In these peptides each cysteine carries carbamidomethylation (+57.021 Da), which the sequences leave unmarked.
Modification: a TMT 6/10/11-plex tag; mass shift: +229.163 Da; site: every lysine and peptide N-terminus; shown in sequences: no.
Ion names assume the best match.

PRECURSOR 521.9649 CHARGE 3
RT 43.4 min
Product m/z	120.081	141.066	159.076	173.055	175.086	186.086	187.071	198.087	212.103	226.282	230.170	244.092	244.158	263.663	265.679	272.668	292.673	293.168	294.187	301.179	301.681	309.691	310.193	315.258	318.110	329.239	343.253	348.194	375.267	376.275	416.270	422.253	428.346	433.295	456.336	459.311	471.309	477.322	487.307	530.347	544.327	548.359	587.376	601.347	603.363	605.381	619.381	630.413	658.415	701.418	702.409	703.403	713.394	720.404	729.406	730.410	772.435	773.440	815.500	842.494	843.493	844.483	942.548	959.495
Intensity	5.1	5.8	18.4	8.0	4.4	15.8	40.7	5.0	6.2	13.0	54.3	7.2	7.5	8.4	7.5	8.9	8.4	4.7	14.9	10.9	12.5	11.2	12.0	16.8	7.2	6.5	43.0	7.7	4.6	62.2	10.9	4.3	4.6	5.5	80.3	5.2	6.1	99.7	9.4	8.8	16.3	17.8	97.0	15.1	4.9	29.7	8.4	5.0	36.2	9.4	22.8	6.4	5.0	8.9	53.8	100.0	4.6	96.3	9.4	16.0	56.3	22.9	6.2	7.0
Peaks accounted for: [(376.275, "y1 +K"), (477.322, "y2 +T"), (548.359, "y3 +A"), (605.381, "y4 +G"), (720.404, "y5 +D"), (343.253, "b1 +I"), (456.336, "b2 +L"), (587.376, "b3 +M"), (658.415, "b4 +A"), (773.440, "b5 +D"), (844.483, "b6 +A"), (959.495, "b7 +D"), (459.311, "y2-H2O"), (530.347, "y3-H2O"), (265.679, "y3-H2O++"), (294.187, "y4-H2O++"), (315.258, "a1"), (428.346, "a2"), (159.076, "int AD-CO"), (173.055, "int DG"), (187.071, "int AD"), (244.092, "int ADG"), (318.110, "int MAD"), (230.170, "whole tag")]
ID: ILMADADGATK
Estimated confidence: secure
Mods: only the fixed ones
Calculated mass: 1562.8744 Da
Mass error: -1.0 ppm
Intensity explained: 60%
Bonds covered: 10 of 10
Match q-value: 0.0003
Source protein: Dolichyl-phosphate beta-glucosyltransferase (ALG5, Q9Y673)
Protein positions: 159-169
Measured neutral mass: 1562.873 Da

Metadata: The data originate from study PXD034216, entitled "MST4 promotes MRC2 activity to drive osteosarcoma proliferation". Source organism: Homo sapiens. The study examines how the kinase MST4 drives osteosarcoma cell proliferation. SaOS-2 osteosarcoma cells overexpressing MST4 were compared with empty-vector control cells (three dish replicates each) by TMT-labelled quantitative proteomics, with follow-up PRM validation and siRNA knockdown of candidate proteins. Recorded for this sample: strain: SaOS-2; material: osteosarcoma cells; tmt mix: MST4 overexpression and empty vector control, three replicates each. Proteins were cut into peptides with trypsin. Instrument: Orbitrap Fusion, HCD.